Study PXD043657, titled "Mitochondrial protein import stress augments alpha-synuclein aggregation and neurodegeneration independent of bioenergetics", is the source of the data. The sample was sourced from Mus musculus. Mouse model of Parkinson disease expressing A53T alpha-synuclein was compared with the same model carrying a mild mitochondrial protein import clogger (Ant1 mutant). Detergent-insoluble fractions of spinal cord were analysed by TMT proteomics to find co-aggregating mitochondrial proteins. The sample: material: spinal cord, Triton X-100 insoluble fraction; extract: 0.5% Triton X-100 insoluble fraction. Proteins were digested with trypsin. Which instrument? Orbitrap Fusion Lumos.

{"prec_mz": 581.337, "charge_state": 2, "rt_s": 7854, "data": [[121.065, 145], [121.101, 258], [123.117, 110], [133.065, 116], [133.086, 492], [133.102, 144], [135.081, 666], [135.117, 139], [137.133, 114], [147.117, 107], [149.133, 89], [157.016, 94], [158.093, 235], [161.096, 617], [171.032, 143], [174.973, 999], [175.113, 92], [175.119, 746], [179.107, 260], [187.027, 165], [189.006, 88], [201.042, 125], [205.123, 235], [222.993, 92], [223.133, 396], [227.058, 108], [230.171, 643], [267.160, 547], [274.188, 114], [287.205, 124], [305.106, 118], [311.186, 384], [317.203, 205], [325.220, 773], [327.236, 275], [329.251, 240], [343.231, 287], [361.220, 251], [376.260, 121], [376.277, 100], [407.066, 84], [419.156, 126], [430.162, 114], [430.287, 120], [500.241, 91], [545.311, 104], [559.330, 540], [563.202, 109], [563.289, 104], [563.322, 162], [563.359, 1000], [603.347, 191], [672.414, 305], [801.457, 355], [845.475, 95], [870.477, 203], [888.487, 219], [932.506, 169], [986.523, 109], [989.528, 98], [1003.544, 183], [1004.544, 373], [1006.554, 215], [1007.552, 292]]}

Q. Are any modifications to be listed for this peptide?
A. Yes, specifically a TMT 6/10/11-plex tag on the N-terminus.

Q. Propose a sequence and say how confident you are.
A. [+229.1629]-SIELESVR
Confidence in the match: 0.99

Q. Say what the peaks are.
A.
175.119	y1
230.171	cleaved tag
559.330	b3
801.457	b5
672.414	b4
361.220	y3
158.093	y1-NH3
888.487	b6
317.203	b1
870.477	b6-H2O
603.347	y5
430.287	b2
274.188	y2
845.475	y7